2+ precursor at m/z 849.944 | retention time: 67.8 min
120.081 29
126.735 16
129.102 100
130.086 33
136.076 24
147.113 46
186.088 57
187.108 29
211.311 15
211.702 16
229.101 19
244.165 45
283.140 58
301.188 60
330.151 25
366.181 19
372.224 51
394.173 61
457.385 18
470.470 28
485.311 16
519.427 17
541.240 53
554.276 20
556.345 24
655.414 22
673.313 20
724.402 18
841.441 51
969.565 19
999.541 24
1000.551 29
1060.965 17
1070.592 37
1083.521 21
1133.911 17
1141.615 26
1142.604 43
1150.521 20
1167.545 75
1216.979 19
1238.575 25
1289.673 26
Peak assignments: 120.081 -> imm. F, 129.102 -> y1-H2O, 130.086 -> y1-NH3, 147.113 -> y1, 186.088 -> GQ internal, 244.165 -> y2, 283.140 -> b3, 301.188 -> y3, 372.224 -> y4, 394.173 -> b4-NH3, 485.311 -> y5, 541.240 -> b5-NH3, 556.345 -> y6, 655.414 -> y7, 841.441 -> parent-NH3²⁺, 999.541 -> y10, 1000.551 -> y10 iso1, 1070.592 -> y11, 1141.615 -> y12
Sequences that fit:
1) QPGQFAANETVAIAGPK (confidence 99%)
Elemental formula: C75H119N21O24
Explained intensity: 59%
Cleavages seen: 11 of 16
Neutral mass: 1697.873 Da

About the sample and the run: Experimental condition: organism: Clostridium kluyveri-dominated enrichment culture; material: cell pellet; medium: mineral medium. Digestion was done with trypsin. Note that the data were acquired on Q Exactive with HCD fragmentation.